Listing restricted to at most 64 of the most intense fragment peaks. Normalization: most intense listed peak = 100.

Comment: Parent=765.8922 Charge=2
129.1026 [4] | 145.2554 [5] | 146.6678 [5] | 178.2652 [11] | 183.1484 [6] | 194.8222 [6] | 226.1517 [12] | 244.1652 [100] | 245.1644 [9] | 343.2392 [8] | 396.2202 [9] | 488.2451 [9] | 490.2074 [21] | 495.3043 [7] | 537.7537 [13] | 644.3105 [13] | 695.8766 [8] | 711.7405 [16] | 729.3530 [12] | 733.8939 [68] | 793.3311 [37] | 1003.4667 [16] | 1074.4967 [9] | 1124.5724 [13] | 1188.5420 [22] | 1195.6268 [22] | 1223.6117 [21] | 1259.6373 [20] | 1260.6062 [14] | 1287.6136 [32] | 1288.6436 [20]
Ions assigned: 244.1652 -> y2 +PK | 490.2074 -> b4 | 793.3311 -> b7 +GM(+15.99)V | 1003.4667 -> b9 +PI | 1074.4967 -> b10 +A | 537.7537 -> b10²⁺ | 1188.5420 -> b11 +N | 1287.6136 -> b12 +V | 644.3105 -> b12²⁺ | 129.1026 -> y1-H2O | 1223.6117 -> b12-CH4SO | 733.8939 -> precursor-CH4SO²⁺ | 396.2202 -> int(PIAN)
Sequence: RSMDGM(+15.99)VPIANVPK, 0.85
Modified residues: oxidation on M6 | Bond coverage: 6 of 13 | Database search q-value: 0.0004 | Stretches of unproven order: R1-D4, G5-V7, P8-I9, P13-K14

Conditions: Conditions of this sample: organism: Saccharomyces cerevisiae. The digesting enzyme was trypsin. The spectra were recorded with HCD fragmentation.